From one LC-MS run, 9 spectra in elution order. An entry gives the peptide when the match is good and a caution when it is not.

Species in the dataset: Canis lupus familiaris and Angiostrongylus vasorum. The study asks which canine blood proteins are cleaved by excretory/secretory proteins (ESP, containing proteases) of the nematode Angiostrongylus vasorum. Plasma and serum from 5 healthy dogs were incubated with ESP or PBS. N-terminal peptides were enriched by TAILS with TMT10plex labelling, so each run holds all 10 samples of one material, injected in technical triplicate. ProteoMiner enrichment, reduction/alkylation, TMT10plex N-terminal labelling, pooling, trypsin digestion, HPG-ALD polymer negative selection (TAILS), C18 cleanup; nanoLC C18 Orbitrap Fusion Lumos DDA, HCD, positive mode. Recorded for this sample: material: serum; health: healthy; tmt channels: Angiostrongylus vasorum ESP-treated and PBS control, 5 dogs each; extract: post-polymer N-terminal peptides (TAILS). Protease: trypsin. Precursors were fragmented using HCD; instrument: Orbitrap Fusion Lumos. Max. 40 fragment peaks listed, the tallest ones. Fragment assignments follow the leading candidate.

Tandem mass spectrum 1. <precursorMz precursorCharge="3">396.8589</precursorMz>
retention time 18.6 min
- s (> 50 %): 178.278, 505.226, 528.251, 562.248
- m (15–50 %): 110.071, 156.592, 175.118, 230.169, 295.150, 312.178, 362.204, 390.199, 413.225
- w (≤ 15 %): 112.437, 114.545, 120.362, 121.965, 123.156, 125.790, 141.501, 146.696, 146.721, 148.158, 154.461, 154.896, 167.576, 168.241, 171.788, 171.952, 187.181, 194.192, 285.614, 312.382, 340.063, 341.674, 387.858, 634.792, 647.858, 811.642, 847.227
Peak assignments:
ion	m/z
y1 +R	175.118
y2 +H	312.178
y2++	156.592
y3 +T	413.225
y4 +D	528.251
b1 +(+229.16)-C(+57.02)	390.199
b2 +D	505.226
b3 +G	562.248
y2-NH3	295.150
a1	362.204
imm H	110.071
intact tag	230.169
Sequence: (+229.16)-C(+57.02)DGVDTHR [near certain]

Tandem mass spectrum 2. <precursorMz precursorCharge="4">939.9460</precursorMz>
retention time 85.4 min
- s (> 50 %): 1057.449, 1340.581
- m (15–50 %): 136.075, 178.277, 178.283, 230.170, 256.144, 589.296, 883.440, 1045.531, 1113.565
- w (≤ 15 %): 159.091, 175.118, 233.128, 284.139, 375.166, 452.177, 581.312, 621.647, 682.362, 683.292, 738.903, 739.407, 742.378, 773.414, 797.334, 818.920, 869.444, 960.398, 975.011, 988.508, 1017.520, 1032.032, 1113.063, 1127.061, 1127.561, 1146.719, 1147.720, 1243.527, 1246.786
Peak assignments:
ion	m/z
y1 +R	175.118
y5	683.292
y6 +N	797.334
y7 +Y	960.398
y8 +P	1057.449
y9 +W	1243.527
y10 +P	1340.581
b3 +(+229.16)-SYT	581.312
b7++	682.362
b8++ +I	738.903
b9++ +C(+57.02)	818.920
b10++ +E	883.440
b10+++	589.296
b11+++ +P	621.647
b12++ +L	988.508
b14++ +GG	1045.531
b15++ +Y	1127.061
internal PW-CO	256.144
internal PW	284.139
internal PYN	375.166
imm Y	136.075
imm W	159.091
intact tag	230.170
b8++ M+1	739.407
b15++ M+1	1127.561
Sequence: (+229.16)-SYTHC(+57.02)QK(+229.16)IC(+57.02)EPLGGYYPWPYNYQGC(+57.02)R selected as M+1 [near certain]

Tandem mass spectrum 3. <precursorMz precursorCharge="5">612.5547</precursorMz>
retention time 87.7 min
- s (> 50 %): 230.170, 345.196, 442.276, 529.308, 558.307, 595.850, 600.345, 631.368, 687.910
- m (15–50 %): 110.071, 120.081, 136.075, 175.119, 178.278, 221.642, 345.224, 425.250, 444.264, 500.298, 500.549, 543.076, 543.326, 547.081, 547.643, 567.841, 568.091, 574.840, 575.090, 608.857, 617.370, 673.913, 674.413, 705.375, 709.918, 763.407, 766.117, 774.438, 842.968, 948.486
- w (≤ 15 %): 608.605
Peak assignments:
ion	m/z
y1 +R	175.119
y3 +VA	345.224
y4 +P	442.276
y4++	221.642
y5 +S	529.308
y6 +A	600.345
y7 +Y	763.407
y9 +GQ	948.486
y11++ +K(+229.16)L	709.918
y12++ +E	774.438
y13++ +H	842.968
b1 +(+229.16)-N(+0.98)	345.196
b2 +V	444.264
b3 +N	558.307
b4 +F	705.375
b6++ +QK(+229.16)	595.850
b7++ +A	631.368
b8++ +I	687.910
b10+++ +HE	547.643
b14+++	766.117
y4-NH3	425.250
imm H	110.071
imm F	120.081
imm Y	136.075
intact tag	230.170
Sequence: (+229.16)-N(+0.98)VNFQK(+229.16)AIHEK(+229.16)LGQYASPVAR [near certain]

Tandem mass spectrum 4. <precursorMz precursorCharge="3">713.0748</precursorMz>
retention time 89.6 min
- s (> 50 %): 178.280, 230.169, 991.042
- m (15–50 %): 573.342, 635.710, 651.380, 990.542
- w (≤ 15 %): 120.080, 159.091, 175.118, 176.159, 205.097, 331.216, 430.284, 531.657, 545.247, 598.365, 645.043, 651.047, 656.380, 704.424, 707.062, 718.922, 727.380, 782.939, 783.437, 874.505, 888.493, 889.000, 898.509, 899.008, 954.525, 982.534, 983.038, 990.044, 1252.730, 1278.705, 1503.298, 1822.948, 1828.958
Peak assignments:
ion	m/z
y1 +W	205.097
y4 +PGW	545.247
y9++	782.939
b1 +(+229.16)-T	331.216
b3 +LE	573.342
parent-H2O+++	707.062
imm W	159.091
intact tag	230.169
y9++ M+1	783.437
Sequence: (+229.16)-TLEMK(+229.16)SSK(+229.16)PGWW [likely]

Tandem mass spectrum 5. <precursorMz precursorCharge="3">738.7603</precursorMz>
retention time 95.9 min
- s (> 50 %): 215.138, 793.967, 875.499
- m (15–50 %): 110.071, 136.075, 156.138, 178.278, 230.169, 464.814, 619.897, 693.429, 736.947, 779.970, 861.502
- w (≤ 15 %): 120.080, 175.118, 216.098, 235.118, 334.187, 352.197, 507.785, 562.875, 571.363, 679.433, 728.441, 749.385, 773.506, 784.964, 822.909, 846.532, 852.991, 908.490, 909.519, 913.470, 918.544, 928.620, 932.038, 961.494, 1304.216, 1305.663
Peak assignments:
ion	m/z
y2 +PV	215.138
y3 +H	352.197
b2 +(+229.16)-LK(+100.02)	571.363
b3 +K(+229.16)	928.620
b3++	464.814
b5++ +PV	562.875
b6++ +N	619.897
b7++ +F	693.429
b8++ +S	736.947
b9++ +N	793.967
b10++ +Y	875.499
b11++ +I	932.038
y3-H2O	334.187
b9-H2O++	784.964
internal HP	235.118
imm H	110.071
imm F	120.080
imm Y	136.075
intact tag	230.169
Sequence: (+229.16)-LK(+100.02)K(+229.16)PVNFSNYIHPV [very likely]

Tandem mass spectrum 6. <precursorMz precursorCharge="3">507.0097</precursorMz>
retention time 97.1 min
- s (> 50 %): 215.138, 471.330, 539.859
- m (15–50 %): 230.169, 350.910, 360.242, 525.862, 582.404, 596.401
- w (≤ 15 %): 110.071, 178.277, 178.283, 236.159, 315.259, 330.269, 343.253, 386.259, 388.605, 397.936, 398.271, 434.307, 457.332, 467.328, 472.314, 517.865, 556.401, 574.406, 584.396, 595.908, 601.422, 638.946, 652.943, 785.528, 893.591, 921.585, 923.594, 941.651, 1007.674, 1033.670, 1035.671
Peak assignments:
ion	m/z
y2 +PV	215.138
b1 +(+229.16)-L	343.253
b3 +QI	584.396
b4 +K(+229.16)	941.651
b4++	471.330
b5++ +H	539.859
b6++ +L	596.401
b7++ +L	652.943
a1	315.259
a3	556.401
imm H	110.071
intact tag	230.169
Sequence: (+229.16)-LQIK(+229.16)HLLPV [near certain]

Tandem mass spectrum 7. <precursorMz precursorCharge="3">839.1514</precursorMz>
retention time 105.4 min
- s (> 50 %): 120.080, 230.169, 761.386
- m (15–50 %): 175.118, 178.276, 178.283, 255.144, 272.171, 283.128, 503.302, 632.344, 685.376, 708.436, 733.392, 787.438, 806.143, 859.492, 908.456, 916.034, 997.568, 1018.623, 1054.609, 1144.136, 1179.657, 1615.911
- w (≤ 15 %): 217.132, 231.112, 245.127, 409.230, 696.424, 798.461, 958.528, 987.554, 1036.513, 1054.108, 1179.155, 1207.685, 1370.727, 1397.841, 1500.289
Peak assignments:
ion	m/z
y1 +R	175.118
y2 +P	272.171
y3 +H	409.230
y5 +YI	685.376
y6 +I	798.461
y9 +LEK(+229.16)	1397.841
y11 +SM	1615.911
b4	787.438
b6 +IS	987.554
b10++	859.492
b11++ +I	916.034
b12++ +Y	997.568
b13++ +I	1054.108
y2-NH3	255.144
intact tag	230.169
b13++ M+1	1054.609
Sequence: (+229.16)-SIEK(+100.02)ISMLEK(+229.16)IYIHPR [likely]

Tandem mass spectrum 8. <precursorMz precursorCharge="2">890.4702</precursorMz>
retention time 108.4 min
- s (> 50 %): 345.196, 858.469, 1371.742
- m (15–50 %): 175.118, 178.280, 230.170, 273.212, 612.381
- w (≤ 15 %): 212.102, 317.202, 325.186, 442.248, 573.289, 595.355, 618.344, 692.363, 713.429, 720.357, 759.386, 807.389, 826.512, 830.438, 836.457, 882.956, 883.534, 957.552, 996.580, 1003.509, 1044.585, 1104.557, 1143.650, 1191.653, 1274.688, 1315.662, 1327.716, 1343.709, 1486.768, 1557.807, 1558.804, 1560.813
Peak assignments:
ion	m/z
y1 +R	175.118
y5	612.381
y6 +T	713.429
y7 +I	826.512
y8 +M	957.552
y9 +S	1044.585
y10 +F	1191.653
b1 +(+229.16)-D	345.196
b2 +P	442.248
y5-NH3	595.355
y11-CH4SO	1274.688
y12-CH4SO	1371.742
b5-CH4SO	759.386
b7-CH4SO	1003.509
b8-CH4SO	1104.557
a1	317.202
parent-CH4SO++	858.469
internal PNI	325.186
intact tag	230.170
Sequence: (+229.16)-DPM(+15.99)FSMITPNILR [likely]; (+229.16)-DPMFSM(+15.99)ITPNILR [long shot]
Localization is not certain.

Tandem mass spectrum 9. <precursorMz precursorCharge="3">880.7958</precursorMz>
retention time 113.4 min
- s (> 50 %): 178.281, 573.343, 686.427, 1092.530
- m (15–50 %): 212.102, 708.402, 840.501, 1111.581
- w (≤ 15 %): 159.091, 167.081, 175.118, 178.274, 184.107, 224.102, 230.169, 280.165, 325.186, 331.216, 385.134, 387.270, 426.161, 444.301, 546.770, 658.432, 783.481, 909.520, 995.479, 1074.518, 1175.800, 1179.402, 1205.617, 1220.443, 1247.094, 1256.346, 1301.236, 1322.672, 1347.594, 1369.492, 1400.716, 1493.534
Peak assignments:
ion	m/z
y1 +R	175.118
y3 +LV	387.270
y6 +FSS	708.402
y9 +DGD	995.479
y10 +P	1092.530
y10++	546.770
y11 +I	1205.617
b1 +(+229.16)-T	331.216
b2 +L	444.301
b3 +E	573.343
b4 +I	686.427
b5 +P	783.481
b6 +G	840.501
b7 +S(-18.01)	909.520
b9 +SD	1111.581
b11 +PN	1322.672
y10-H2O	1074.518
a4	658.432
internal PN-CO	184.107
internal PN	212.102
internal PGS(-18.01)	224.102
internal PNI	325.186
internal PDGD	385.134
internal PGS(-18.01)SD	426.161
intact tag	230.169
Sequence: (+229.16)-TLEIPGS(-18.01)SDPNIIPDGDFSSLVR [toss-up]; (+229.16)-TLEIPGSS(-18.01)DPNIIPDGDFSSLVR [long shot]; (+229.16)-TLEIPGSSD(-18.01)PNIIPDGDFSSLVR [long shot]
Localization is not certain.